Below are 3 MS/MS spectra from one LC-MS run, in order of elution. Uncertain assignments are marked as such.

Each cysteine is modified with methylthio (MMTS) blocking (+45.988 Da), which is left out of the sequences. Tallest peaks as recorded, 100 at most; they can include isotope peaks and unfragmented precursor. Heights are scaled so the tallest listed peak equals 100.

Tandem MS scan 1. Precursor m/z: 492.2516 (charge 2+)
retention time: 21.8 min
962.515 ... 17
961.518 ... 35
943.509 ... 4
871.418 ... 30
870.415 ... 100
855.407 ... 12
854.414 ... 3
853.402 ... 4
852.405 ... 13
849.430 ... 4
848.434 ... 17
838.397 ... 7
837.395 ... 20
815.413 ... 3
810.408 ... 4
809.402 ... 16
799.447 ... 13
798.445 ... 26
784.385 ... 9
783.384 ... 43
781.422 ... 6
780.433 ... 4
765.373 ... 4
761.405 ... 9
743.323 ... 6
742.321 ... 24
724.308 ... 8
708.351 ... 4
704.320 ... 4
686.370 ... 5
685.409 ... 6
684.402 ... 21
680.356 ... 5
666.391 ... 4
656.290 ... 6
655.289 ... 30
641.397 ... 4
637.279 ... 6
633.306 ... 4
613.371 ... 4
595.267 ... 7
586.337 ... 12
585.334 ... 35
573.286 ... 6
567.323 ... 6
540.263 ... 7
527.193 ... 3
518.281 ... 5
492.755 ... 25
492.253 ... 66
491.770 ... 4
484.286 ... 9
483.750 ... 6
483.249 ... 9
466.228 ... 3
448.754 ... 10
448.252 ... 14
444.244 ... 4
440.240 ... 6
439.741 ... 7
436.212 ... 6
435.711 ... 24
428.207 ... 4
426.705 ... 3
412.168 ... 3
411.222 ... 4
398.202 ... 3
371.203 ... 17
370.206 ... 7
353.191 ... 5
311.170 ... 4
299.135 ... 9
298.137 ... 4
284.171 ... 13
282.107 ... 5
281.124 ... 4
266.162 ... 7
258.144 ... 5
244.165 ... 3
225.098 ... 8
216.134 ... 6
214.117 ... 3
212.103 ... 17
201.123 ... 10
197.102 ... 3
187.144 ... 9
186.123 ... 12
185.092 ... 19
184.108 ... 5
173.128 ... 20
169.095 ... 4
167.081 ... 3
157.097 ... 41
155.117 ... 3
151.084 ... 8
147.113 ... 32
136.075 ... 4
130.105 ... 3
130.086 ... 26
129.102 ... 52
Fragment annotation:
147.113 y1 +K
298.137 y2 +E[Cation:Na]
411.222 y3 +I
540.263 y4 +E
655.289 y5 +D
783.384 y6 +K
870.415 y7 +S
435.711 y7(2+)
201.123 b2 +LS
444.244 b4 +KD
573.286 b5 +E
686.370 b6 +I
837.395 b7 +E[Cation:Na]
129.102 y1-H2O
130.086 y1-NH3
637.279 y5-H2O
765.373 y6-H2O
852.405 y7-H2O
426.705 y7-H2O(2+)
173.128 a2
809.402 a7
483.249 prec-H2O(2+)
492.253 prec(2+)
130.105 y1-H2O+i
436.212 y7(2+)+i
483.750 prec-H2O(2+)+i
492.755 prec(2+)+i
656.290 y5+i
784.385 y6+i
810.408 a7+i
838.397 b7+i
853.402 y7-H2O+i
871.418 y7+i
Possible peptides:
* LSKDEIEK with a sodium ion in place of a proton (+21.982 Da); the site is not settled (high, 90%)

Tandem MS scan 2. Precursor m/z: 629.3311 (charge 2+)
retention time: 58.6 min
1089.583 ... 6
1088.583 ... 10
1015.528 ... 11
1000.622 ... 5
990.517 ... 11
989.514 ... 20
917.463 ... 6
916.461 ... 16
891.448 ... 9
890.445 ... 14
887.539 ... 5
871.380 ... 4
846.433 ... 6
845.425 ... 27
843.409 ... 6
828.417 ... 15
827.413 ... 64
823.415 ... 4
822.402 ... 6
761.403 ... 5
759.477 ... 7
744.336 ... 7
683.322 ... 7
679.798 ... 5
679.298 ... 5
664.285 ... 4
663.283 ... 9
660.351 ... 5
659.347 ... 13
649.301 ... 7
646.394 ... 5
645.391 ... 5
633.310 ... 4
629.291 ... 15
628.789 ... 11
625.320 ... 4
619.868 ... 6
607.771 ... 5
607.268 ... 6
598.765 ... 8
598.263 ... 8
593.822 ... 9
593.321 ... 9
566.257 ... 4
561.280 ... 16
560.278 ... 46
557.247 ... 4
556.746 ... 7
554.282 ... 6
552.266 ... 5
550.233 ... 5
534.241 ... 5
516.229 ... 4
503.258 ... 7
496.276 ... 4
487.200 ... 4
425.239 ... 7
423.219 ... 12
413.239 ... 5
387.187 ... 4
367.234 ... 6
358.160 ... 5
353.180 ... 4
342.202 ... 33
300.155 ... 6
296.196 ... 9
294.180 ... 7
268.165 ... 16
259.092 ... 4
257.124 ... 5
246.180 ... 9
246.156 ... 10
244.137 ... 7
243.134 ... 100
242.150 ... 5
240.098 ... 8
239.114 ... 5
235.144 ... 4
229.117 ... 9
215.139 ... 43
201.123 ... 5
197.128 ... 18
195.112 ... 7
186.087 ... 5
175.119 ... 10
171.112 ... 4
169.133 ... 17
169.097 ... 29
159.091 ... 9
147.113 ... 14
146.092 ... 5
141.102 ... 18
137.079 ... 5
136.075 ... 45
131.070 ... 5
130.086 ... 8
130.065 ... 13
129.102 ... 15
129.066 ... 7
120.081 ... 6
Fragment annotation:
147.113 y1 +K
534.241 y4 +EEE
633.310 y5 +V
845.425 y7 +P[Oxidation]V
423.219 y7(2+)
916.461 y8 +A
1015.528 y9 +V
243.134 b2 +LE
342.202 b3 +V
413.239 b4 +A
129.102 y1-H2O
130.086 y1-NH3
387.187 y3-H2O
516.229 y4-H2O
827.413 y7-H2O
215.139 a2
300.155 internal-EVA
358.160 internal-VEE
487.200 internal-VEEE
244.137 b2+i
828.417 y7-H2O+i
846.433 y7+i
917.463 y8+i
Possible peptides:
* LEVAP[Oxidation]VVEEEK (moderate, 70%)
* other (very low, 30%)

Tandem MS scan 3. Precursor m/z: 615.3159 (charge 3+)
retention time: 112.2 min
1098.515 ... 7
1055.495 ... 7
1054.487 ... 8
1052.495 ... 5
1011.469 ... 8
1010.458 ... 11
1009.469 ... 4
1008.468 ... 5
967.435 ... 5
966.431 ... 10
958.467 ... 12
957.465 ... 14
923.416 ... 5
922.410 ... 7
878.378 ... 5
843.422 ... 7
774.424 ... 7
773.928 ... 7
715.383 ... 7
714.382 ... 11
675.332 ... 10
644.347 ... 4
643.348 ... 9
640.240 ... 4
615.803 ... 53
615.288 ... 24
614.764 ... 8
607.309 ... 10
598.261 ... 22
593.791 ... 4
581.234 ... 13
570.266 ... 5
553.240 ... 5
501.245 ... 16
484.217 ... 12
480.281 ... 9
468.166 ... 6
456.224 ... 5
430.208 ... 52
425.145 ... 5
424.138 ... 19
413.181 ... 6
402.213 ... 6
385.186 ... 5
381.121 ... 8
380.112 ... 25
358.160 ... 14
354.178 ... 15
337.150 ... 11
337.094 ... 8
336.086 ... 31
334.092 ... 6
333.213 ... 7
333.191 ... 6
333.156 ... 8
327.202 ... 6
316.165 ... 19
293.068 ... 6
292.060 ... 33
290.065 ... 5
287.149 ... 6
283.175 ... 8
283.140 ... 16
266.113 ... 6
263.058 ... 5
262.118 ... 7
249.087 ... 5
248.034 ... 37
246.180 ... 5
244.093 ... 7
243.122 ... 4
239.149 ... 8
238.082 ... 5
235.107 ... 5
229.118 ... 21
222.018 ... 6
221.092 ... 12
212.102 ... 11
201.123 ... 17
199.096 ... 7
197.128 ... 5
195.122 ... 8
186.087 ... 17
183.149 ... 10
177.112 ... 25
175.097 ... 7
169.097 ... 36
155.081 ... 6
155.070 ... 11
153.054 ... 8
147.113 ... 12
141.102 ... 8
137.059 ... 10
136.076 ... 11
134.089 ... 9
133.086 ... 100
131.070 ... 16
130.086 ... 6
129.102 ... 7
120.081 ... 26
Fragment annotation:
147.113 y1 +K
246.180 y2 +V
333.213 y3 +S
480.281 y4 +F
643.348 y5 +Y
714.382 y6 +A
843.422 y7 +E
957.465 y8 +N
229.118 b2 +VE
358.160 b3 +E
675.332 b6 +IFG
129.102 y1-H2O
130.086 y1-NH3
201.123 a2
120.081 immonium F
136.076 immonium Y
644.347 y5+i
715.383 y6+i
958.467 y8+i
Possible peptides:
* VEEIFGPINEAYFSVK picked at isotope +2 (very high, 99%)
Elemental formula: C87H128N18O26
Calculated mass: 1840.9247 Da
Bonds covered: 11 of 15

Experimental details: Species of origin: Marchantia polymorpha. The sample was digested using trypsin. The mass spectrometer used was Orbitrap Exploris 480, with HCD as the fragmentation method.